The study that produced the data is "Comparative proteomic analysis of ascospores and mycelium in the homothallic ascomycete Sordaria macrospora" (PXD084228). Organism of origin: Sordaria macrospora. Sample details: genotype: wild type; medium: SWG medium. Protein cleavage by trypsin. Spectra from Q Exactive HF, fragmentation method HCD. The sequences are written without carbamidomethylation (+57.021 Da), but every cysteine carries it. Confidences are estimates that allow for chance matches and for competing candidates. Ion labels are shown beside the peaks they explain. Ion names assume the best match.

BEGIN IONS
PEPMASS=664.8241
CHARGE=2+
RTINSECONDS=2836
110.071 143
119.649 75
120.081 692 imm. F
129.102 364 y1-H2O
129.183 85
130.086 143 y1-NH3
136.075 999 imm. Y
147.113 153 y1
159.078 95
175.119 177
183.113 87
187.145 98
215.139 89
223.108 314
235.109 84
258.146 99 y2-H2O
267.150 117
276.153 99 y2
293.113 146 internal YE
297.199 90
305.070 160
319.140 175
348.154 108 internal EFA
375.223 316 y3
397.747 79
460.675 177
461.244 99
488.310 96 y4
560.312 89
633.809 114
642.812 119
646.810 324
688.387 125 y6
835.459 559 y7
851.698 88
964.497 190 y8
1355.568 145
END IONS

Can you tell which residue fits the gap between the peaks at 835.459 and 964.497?
The gap comes to 129.038. The residue that fits is glutamate (E), residue mass 129.043.

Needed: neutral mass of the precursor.
M = (m/z − 1.00728) × 2 = 1327.634 Da.

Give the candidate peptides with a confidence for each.
1. GGSYEFAEIVEK (0.99)

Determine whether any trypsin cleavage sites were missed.
No, none.

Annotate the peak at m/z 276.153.
What appears at m/z 276.153 is y2, namely the last 2 residues (EK), charge 1+.